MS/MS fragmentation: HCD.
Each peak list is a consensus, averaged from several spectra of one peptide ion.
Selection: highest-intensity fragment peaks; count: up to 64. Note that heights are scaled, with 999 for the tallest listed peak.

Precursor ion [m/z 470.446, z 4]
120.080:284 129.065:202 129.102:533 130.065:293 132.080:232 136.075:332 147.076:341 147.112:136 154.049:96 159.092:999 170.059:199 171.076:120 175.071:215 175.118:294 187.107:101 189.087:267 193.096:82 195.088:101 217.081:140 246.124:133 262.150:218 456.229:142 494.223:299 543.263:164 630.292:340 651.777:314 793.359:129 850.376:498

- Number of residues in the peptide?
  Its length is 17 residues.

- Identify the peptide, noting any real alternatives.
  SSWSEGEEHGYSSGHSR [firm]

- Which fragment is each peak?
  * 159.092 = immonium W
* 850.376 = y8+
* 147.076 = a2+
* 630.292 = y6+
* 136.075 = immonium Y
* 651.777 = y12++
* 494.223 = y9++
* 175.118 = y1+
* 189.087 = SE-CO internal
* 262.150 = y2+
* 175.071 = b2+
* 543.263 = y5+
* 456.229 = y4+
* 217.081 = SE internal
* 793.359 = y7+
* 195.088 = HG internal

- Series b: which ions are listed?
  b2.

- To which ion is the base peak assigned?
  m/z 159.092, ion immonium W, the immonium ion of tryptophan.

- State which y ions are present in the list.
  y1, y2, y4, y5, y6, y7, y8, y9 and y12.